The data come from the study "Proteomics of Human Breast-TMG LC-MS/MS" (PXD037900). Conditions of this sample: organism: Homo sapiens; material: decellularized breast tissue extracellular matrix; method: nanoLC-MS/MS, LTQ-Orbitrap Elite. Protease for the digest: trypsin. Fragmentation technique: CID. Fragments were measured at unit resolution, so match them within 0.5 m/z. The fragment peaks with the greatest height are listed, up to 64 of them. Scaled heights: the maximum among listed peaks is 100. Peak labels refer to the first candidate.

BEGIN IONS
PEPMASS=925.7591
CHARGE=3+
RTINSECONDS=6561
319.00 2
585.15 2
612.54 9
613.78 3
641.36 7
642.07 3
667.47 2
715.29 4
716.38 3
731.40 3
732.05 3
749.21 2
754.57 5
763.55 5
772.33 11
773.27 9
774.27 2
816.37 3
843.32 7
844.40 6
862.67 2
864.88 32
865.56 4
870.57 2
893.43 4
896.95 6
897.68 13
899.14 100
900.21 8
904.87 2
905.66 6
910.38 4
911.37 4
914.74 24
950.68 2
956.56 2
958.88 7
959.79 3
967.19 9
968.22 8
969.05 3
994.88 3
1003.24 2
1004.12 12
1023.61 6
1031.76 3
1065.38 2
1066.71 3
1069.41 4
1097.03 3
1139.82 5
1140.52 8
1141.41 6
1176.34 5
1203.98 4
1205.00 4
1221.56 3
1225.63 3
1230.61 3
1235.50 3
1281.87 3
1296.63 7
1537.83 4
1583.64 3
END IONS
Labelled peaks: no ion series assigned
First choice: no reliable match
Observed mass: 2774.255 Da